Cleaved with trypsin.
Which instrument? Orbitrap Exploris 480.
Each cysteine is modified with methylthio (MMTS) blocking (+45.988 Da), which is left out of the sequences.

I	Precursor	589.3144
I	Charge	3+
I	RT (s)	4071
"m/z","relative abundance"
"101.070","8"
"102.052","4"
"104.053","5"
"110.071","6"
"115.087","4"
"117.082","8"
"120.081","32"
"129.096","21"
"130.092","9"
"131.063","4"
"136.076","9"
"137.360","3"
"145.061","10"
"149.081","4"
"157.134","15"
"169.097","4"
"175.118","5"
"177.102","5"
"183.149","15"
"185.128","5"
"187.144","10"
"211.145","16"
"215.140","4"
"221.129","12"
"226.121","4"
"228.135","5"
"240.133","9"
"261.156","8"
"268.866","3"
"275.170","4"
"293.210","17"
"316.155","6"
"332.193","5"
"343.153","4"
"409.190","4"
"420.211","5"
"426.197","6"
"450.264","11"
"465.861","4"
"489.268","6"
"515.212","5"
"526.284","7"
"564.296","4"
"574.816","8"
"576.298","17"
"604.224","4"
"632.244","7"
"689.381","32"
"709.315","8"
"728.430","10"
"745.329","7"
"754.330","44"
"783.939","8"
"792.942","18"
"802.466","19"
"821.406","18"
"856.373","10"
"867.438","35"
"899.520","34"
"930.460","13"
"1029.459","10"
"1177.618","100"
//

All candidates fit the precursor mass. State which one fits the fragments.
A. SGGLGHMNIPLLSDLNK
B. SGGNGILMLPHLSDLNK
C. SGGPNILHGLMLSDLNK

Candidate A, SGGLGHMNIPLLSDLNK.

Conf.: confident, 99%
Fragment ions:
y2	261.156
y4	489.268
y5	576.298
y6	689.381
y7	802.466
y8	899.520
y8++	450.264
b2	145.061
b8	754.330
int GGL	228.135
int PLLSD	526.284
imm M	104.053
imm H	110.071